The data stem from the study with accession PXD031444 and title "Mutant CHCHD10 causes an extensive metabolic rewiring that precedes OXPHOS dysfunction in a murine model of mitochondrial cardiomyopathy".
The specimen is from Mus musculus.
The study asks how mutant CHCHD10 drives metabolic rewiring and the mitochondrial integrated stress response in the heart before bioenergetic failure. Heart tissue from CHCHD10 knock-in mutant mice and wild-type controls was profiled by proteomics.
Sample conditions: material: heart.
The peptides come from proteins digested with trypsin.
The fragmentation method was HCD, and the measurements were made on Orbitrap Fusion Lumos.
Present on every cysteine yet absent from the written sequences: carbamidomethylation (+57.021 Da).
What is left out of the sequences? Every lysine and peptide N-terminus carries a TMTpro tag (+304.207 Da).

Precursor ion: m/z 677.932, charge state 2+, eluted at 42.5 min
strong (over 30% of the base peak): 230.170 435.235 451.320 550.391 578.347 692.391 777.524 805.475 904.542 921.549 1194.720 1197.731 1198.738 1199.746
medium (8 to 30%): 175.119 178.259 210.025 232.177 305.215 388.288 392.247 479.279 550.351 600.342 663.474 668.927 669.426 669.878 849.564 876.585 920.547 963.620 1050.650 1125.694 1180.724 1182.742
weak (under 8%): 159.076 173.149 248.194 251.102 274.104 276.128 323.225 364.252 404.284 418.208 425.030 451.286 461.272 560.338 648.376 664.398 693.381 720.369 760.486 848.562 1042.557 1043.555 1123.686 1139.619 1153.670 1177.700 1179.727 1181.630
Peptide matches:
- SSVNLVK | 99%
PTMs: only the fixed ones | Molecular formula: C48[13C]14H109N11[15N]4O17 | Explained intensity: 43% | Bonds covered: 6 of 6 | Protein match: Heat shock 70 kDa protein 12B (Hspa12b, Q9CZJ2) | Protein positions: 433-439 | Taxon: Mus musculus | Observed mass: 1353.849 Da | Order not shown by the fragments: none
Fragment ions: y1 = 451.320 | b5 = 805.475 | b6 = 904.542 | b4 = 692.391 | y2 = 550.391 | b3 = 578.347 | b2 = 479.279 | b1 = 392.247 | cleaved tag = 305.215 | y3 = 663.474 | y6 = 963.620 | precursor-H2O^2+i = 669.426 | precursor-H2O^2 = 668.927 | y5 = 876.585 | a3 = 550.351 | b2-H2O = 461.272 | b3-H2O = 560.338 | a1 = 364.252 | y4-NH3 = 760.486 | a2 = 451.286 | a4 = 664.398